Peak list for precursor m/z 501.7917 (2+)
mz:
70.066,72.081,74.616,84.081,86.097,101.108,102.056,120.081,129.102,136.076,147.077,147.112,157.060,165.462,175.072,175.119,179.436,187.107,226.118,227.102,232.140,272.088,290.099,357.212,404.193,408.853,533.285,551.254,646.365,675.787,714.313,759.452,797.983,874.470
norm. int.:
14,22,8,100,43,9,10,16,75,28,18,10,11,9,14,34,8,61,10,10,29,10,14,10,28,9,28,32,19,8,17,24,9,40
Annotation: {"84.081": "Imm-K-NH3", "86.097": "Imm-L/I", "874.470": "y7", "175.119": "y1", "533.285": "y4", "759.452": "y6", "72.081": "Imm-V", "646.365": "y5", "357.212": "b3", "227.102": "b2-NH3", "226.118": "b2-H2O", "101.108": "a1"}
Best hit: KDLIMQVR (0.99)
Theoretical neutral mass: 1001.5692 Da
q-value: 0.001
From protein: Acetyl-coenzyme A synthetase (ASPBRDRAFT_43884, A0A1L9UH34)
Organism: Aspergillus brasiliensis
Residues the ladder does not order: M5-V7

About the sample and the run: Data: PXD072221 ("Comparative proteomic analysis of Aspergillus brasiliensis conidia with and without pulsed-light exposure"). Material from Aspergillus brasiliensis CBS 101740 was analysed. Sample details: strain: CBS 101740; material: conidia; treatment: untreated control; dose: 0 J/cm2. Protease used: trypsin. The instrument used was Q Exactive HF.